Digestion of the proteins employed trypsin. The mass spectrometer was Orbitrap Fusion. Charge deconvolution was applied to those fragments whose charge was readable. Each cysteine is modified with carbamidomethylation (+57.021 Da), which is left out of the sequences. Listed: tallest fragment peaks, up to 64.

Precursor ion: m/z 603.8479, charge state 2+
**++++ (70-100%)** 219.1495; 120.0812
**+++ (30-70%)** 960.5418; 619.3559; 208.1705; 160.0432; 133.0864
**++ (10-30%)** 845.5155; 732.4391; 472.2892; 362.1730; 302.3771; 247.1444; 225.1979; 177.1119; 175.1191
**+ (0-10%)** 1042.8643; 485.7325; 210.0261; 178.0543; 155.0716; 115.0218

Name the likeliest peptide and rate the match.
FVDLLFPLSR 99%

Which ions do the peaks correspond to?
- y1, 175.1191
- y4, 472.2892
- y5, 619.3559
- y6, 732.4391
- y7, 845.5155
- y8, 960.5418
- b2, 247.1444
- b3, 362.1730
- a2, 219.1495
- immonium F, 120.0812

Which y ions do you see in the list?
y1, y4, y5, y6, y7 and y8.

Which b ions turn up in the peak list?
b2 and b3.

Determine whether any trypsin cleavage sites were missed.
No.